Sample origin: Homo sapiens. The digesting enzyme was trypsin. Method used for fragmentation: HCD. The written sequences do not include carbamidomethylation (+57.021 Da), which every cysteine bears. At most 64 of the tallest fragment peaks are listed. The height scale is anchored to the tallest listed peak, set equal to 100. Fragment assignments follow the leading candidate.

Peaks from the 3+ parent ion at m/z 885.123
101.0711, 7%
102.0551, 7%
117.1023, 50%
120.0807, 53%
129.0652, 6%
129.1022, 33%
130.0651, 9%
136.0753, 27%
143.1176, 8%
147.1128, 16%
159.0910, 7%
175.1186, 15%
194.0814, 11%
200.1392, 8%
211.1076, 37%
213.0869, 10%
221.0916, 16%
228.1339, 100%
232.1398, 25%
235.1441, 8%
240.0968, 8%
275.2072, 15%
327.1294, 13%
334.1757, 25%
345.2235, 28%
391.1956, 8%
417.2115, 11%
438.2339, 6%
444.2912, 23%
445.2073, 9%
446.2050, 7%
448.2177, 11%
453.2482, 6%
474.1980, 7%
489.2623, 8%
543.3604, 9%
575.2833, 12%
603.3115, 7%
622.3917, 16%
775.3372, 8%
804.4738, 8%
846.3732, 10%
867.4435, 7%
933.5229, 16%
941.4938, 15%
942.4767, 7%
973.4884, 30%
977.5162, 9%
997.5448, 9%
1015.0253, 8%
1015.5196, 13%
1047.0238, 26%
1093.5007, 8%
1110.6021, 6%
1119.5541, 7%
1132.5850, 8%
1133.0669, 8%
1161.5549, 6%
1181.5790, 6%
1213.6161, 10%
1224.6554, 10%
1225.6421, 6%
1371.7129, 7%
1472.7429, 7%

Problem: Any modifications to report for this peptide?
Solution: Yes, the peptide is modified: oxidation on M16.

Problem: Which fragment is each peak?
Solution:
101.0711  Q immonium
120.0807  F immonium
129.1022  y1-18
136.0753  Y immonium
147.1128  y1
200.1392  a2
211.1076  b2-17
213.0869  int PD
221.0916  int YG
228.1339  b2
275.2072  y2
327.1294  int PDN
334.1757  int YGI
391.1956  b3
448.2177  b4
474.1980  int FPDN
622.3917  y5
867.4435  y14^2+
941.4938  y16-64^2+
973.4884  y16^2+
997.5448  y8
1015.0253  y17-64^2+
1015.5196  y17-64^2+ isotope
1047.0238  y17^2+
1110.6021  y9
1181.5790  b10
1213.6161  y20^2+
1224.6554  y10
1371.7129  y11

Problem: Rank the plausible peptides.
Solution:
1) VQYGIFPDNFTFNLLM(ox)DSFIKK 0.90

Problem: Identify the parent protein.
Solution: Small ribosomal subunit protein mS27 (MRPS27, Q92552), residues 133 to 154.